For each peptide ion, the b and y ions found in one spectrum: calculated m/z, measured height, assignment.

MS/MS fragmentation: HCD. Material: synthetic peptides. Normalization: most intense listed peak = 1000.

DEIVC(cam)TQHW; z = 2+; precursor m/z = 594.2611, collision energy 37
MZ 205.097, rel_int 40, annotation y1+
MZ 245.077, rel_int 1000, annotation b2+
MZ 342.156, rel_int 580, annotation y2+
MZ 358.161, rel_int 130, annotation b3+
MZ 470.215, rel_int 30, annotation y3+
MZ 571.262, rel_int 90, annotation y4+
MZ 731.293, rel_int 280, annotation y5+
MZ 830.361, rel_int 210, annotation y6+
MZ 943.445, rel_int 50, annotation y7+

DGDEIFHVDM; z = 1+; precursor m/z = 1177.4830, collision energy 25
MZ 288.083, rel_int 10, annotation b3+
MZ 417.125, rel_int 70, annotation b4+
MZ 501.213, rel_int 620, annotation y4+
MZ 530.209, rel_int 80, annotation b5+
MZ 648.281, rel_int 390, annotation y5+
MZ 677.278, rel_int 100, annotation b6+
MZ 761.365, rel_int 80, annotation y6+
MZ 814.337, rel_int 820, annotation b7+
MZ 890.408, rel_int 90, annotation y7+
MZ 913.405, rel_int 1000, annotation b8+
MZ 1028.432, rel_int 320, annotation b9+
MZ 1062.456, rel_int 140, annotation y9+

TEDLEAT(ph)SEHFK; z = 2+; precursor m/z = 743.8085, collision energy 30
MZ 147.113, rel_int 80, annotation y1+
MZ 231.098, rel_int 590, annotation b2+
MZ 294.181, rel_int 200, annotation y2+
MZ 346.124, rel_int 1000, annotation b3+
MZ 431.240, rel_int 200, annotation y3+
MZ 459.209, rel_int 90, annotation b4+
MZ 588.251, rel_int 80, annotation b5+
MZ 628.763, rel_int 80, annotation y10++
MZ 647.315, rel_int 290, annotation y5+
MZ 828.329, rel_int 70, annotation y6+
MZ 899.366, rel_int 190, annotation y7+
MZ 1028.408, rel_int 160, annotation y8+
MZ 1141.493, rel_int 130, annotation y9+
MZ 1256.520, rel_int 180, annotation y10+

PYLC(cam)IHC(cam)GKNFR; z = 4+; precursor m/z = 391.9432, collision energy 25
MZ 175.119, rel_int 60, annotation y1+
MZ 261.123, rel_int 90, annotation b2+
MZ 306.817, rel_int 40, annotation y7+++
MZ 311.177, rel_int 10, annotation y5++
MZ 322.187, rel_int 140, annotation y2+
MZ 374.207, rel_int 30, annotation b3+
MZ 391.192, rel_int 170, annotation y6++
MZ 392.694, rel_int 80, annotation b6++
MZ 397.855, rel_int 70, annotation y9+++
MZ 415.195, rel_int 10, annotation b10+++
MZ 435.550, rel_int 270, annotation y10+++
MZ 436.230, rel_int 180, annotation y3+
MZ 459.722, rel_int 430, annotation y7++
MZ 489.904, rel_int 270, annotation y11+++
MZ 501.220, rel_int 40, annotation b8++
MZ 516.264, rel_int 240, annotation y8++
MZ 534.238, rel_int 70, annotation b4+
MZ 565.268, rel_int 40, annotation b9++
MZ 596.279, rel_int 1000, annotation y9++
MZ 621.347, rel_int 60, annotation y5+
MZ 647.322, rel_int 10, annotation b5+
MZ 652.821, rel_int 340, annotation y10++
MZ 781.377, rel_int 140, annotation y6+
MZ 918.436, rel_int 50, annotation y7+

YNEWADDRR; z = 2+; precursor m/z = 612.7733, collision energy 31
MZ 175.119, rel_int 440, annotation y1+
MZ 278.114, rel_int 500, annotation b2+
MZ 281.141, rel_int 30, annotation y4++
MZ 316.659, rel_int 30, annotation y5++
MZ 331.220, rel_int 1000, annotation y2+
MZ 407.156, rel_int 510, annotation b3+
MZ 409.699, rel_int 510, annotation y6++
MZ 446.247, rel_int 260, annotation y3+
MZ 474.220, rel_int 180, annotation y7++
MZ 531.242, rel_int 280, annotation y8++
MZ 561.274, rel_int 70, annotation y4+
MZ 593.235, rel_int 100, annotation b4+
MZ 632.311, rel_int 90, annotation y5+
MZ 664.273, rel_int 80, annotation b5+
MZ 779.299, rel_int 60, annotation b6+
MZ 818.390, rel_int 70, annotation y6+
MZ 894.326, rel_int 140, annotation b7+
MZ 947.433, rel_int 30, annotation y7+
MZ 1050.427, rel_int 110, annotation b8+

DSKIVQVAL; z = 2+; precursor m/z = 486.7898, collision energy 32
MZ 132.102, rel_int 880, annotation y1+
MZ 203.066, rel_int 80, annotation b2+
MZ 203.139, rel_int 700, annotation y2+
MZ 302.207, rel_int 40, annotation y3+
MZ 331.161, rel_int 110, annotation b3+
MZ 336.190, rel_int 460, annotation b6++
MZ 444.245, rel_int 250, annotation b4+
MZ 543.314, rel_int 560, annotation b5+
MZ 671.372, rel_int 1000, annotation b6+
MZ 770.441, rel_int 520, annotation b7+
MZ 841.478, rel_int 90, annotation b8+

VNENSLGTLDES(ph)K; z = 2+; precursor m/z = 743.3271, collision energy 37
MZ 147.113, rel_int 430, annotation y1+
MZ 214.119, rel_int 1000, annotation b2+
MZ 829.334, rel_int 380, annotation y7+
MZ 942.418, rel_int 190, annotation y8+
MZ 1029.450, rel_int 160, annotation y9+

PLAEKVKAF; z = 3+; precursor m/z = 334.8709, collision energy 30
MZ 166.086, rel_int 910, annotation y1+
MZ 211.144, rel_int 990, annotation b2+
MZ 232.647, rel_int 40, annotation y4++
MZ 237.123, rel_int 260, annotation y2+
MZ 282.181, rel_int 680, annotation b3+
MZ 296.694, rel_int 130, annotation y5++
MZ 361.216, rel_int 60, annotation y6++
MZ 365.218, rel_int 1000, annotation y3+
MZ 396.734, rel_int 480, annotation y7++
MZ 411.224, rel_int 260, annotation b4+
MZ 419.263, rel_int 40, annotation b8++
MZ 453.276, rel_int 250, annotation y8++
MZ 464.287, rel_int 470, annotation y4+
MZ 539.319, rel_int 90, annotation b5+
MZ 592.382, rel_int 320, annotation y5+
MZ 721.424, rel_int 210, annotation y6+
MZ 792.461, rel_int 210, annotation y7+

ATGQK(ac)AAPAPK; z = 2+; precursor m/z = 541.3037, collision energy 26
MZ 147.113, rel_int 40, annotation y1+
MZ 173.092, rel_int 390, annotation b2+
MZ 242.150, rel_int 20, annotation y5++
MZ 244.166, rel_int 710, annotation y2+
MZ 315.203, rel_int 90, annotation y3+
MZ 358.172, rel_int 160, annotation b4+
MZ 362.721, rel_int 140, annotation y7++
MZ 412.255, rel_int 850, annotation y4+
MZ 426.751, rel_int 230, annotation y8++
MZ 455.261, rel_int 1000, annotation y9++
MZ 483.293, rel_int 570, annotation y5+
MZ 505.785, rel_int 510, annotation y10++
MZ 528.278, rel_int 250, annotation b5+
MZ 554.330, rel_int 930, annotation y6+
MZ 599.315, rel_int 140, annotation b6+
MZ 670.352, rel_int 140, annotation b7+
MZ 724.435, rel_int 560, annotation y7+
MZ 767.405, rel_int 30, annotation b8+
MZ 838.442, rel_int 120, annotation b9+
MZ 852.494, rel_int 50, annotation y8+
MZ 909.515, rel_int 390, annotation y9+

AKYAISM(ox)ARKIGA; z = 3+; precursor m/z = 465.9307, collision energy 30
MZ 147.076, rel_int 20, annotation y2+
MZ 200.139, rel_int 210, annotation b2+
MZ 260.160, rel_int 20, annotation y3+
MZ 363.203, rel_int 70, annotation b3+
MZ 391.199, rel_int 10, annotation b7++
MZ 425.234, rel_int 130, annotation y8++
MZ 434.240, rel_int 10, annotation b4+
MZ 481.776, rel_int 220, annotation y9++
MZ 517.295, rel_int 410, annotation y10++
MZ 544.357, rel_int 10, annotation y5+
MZ 598.826, rel_int 1000, annotation y11++
MZ 615.394, rel_int 40, annotation y6+
MZ 662.874, rel_int 30, annotation y12++
MZ 762.429, rel_int 20, annotation y7+
MZ 849.461, rel_int 130, annotation y8+
MZ 962.545, rel_int 60, annotation y9+

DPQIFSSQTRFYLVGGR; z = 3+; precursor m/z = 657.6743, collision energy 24
MZ 213.087, rel_int 60, annotation b2+
MZ 289.162, rel_int 20, annotation y3+
MZ 341.146, rel_int 190, annotation b3+
MZ 388.230, rel_int 20, annotation y4+
MZ 454.230, rel_int 180, annotation b4+
MZ 484.277, rel_int 10, annotation y8++
MZ 501.314, rel_int 20, annotation y5+
MZ 534.801, rel_int 20, annotation y9++
MZ 598.830, rel_int 20, annotation y10++
MZ 601.298, rel_int 50, annotation b5+
MZ 642.346, rel_int 90, annotation y11++
MZ 654.323, rel_int 10, annotation b11++
MZ 664.378, rel_int 10, annotation y6+
MZ 685.862, rel_int 270, annotation y12++
MZ 688.330, rel_int 10, annotation b6+
MZ 759.397, rel_int 1000, annotation y13++
MZ 792.396, rel_int 10, annotation b13++
MZ 815.939, rel_int 370, annotation y14++
MZ 879.968, rel_int 120, annotation y15++

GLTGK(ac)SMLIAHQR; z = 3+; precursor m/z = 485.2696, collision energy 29
MZ 171.113, rel_int 350, annotation b2+
MZ 175.119, rel_int 110, annotation y1+
MZ 220.622, rel_int 90, annotation y3++
MZ 256.140, rel_int 90, annotation y4++
MZ 272.160, rel_int 80, annotation b3+
MZ 303.178, rel_int 190, annotation y2+
MZ 312.682, rel_int 90, annotation y5++
MZ 329.182, rel_int 250, annotation b4+
MZ 369.224, rel_int 70, annotation y6++
MZ 434.745, rel_int 80, annotation y7++
MZ 440.236, rel_int 420, annotation y3+
MZ 478.261, rel_int 400, annotation y8++
MZ 511.274, rel_int 990, annotation y4+
MZ 563.313, rel_int 390, annotation y9++
MZ 576.316, rel_int 50, annotation b11++
MZ 591.824, rel_int 670, annotation y10++
MZ 624.358, rel_int 640, annotation y5+
MZ 642.348, rel_int 1000, annotation y11++
MZ 737.442, rel_int 380, annotation y6+
MZ 868.482, rel_int 210, annotation y7+
MZ 955.514, rel_int 520, annotation y8+

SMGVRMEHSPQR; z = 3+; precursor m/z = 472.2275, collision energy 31
MZ 175.119, rel_int 90, annotation y1+
MZ 200.619, rel_int 20, annotation y3++
MZ 219.080, rel_int 40, annotation b2+
MZ 244.135, rel_int 10, annotation y4++
MZ 276.101, rel_int 20, annotation b3+
MZ 303.178, rel_int 10, annotation y2+
MZ 312.664, rel_int 30, annotation y5++
MZ 400.230, rel_int 240, annotation y3+
MZ 464.710, rel_int 80, annotation b8++
MZ 487.262, rel_int 190, annotation y4+
MZ 508.226, rel_int 40, annotation b9++
MZ 520.756, rel_int 30, annotation y8++
MZ 570.291, rel_int 30, annotation y9++
MZ 598.801, rel_int 1000, annotation y10++
MZ 624.321, rel_int 60, annotation y5+
MZ 664.322, rel_int 140, annotation y11++
MZ 753.364, rel_int 20, annotation y6+
MZ 791.354, rel_int 120, annotation b7+
MZ 884.404, rel_int 10, annotation y7+
MZ 928.413, rel_int 20, annotation b8+